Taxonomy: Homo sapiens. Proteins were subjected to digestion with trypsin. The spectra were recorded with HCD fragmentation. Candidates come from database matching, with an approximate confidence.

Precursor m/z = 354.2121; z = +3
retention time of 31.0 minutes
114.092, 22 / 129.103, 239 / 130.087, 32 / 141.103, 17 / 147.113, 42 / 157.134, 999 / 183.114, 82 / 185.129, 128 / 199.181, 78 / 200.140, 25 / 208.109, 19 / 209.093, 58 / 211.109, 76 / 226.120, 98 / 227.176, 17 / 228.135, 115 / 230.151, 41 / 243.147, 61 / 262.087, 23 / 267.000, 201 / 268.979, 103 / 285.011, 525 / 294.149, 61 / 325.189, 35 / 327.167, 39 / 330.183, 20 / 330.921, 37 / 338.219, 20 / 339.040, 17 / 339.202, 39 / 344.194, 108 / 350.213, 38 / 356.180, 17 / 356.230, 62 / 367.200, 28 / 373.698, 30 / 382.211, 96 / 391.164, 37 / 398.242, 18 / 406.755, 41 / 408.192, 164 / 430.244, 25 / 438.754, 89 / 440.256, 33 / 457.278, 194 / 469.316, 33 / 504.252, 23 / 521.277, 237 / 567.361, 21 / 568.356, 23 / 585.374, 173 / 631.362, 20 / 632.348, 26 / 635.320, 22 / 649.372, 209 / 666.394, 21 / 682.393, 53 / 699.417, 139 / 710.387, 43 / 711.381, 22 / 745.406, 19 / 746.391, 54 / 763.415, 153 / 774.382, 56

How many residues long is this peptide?
The peptide is 9 residues long.

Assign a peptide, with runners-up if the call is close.
AIINKINM(ox)K, confident, 99%

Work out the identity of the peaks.
| m/z | ion |
|---|---|
| 129.103 | y1-H2O |
| 130.087 | y1-NH3 |
| 147.113 | y1 |
| 157.134 | a2 |
| 185.129 | b2 |
| 199.181 | int II-CO |
| 200.140 | int IN-CO |
| 227.176 | int II |
| 228.135 | int IN |
| 230.151 | y2-CH4SO |
| 243.147 | int NK |
| 262.087 | int NM(ox) |
| 294.149 | y2 |
| 325.189 | y5(2+) |
| 344.194 | y3-CH4SO |
| 350.213 | y6-CH4SO(2+) |
| 356.230 | int INK |
| 373.698 | y6-NH3(2+) |
| 382.211 | y6(2+) |
| 391.164 | y3-NH3 |
| 406.755 | y7-CH4SO(2+) |
| 408.192 | y3 |
| 430.244 | y7-NH3(2+) |
| 438.754 | y7(2+) |
| 457.278 | y4-CH4SO |
| 469.316 | int IINK |
| 504.252 | y4-NH3 |
| 521.277 | y4 |
| 585.374 | y5-CH4SO |
| 632.348 | y5-NH3 |
| 649.372 | y5 |
| 699.417 | y6-CH4SO |
| 746.391 | y6-NH3 |
| 763.415 | y6 |

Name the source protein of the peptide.
Medium-chain acyl-CoA ligase ACSF2, mitochondrial (ACSF2, Q96CM8), residues 394 to 402.

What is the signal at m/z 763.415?
m/z 763.415: y6, the last 6 residues (NKINMK), charge 1+.

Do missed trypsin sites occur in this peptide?
1 missed: after K5.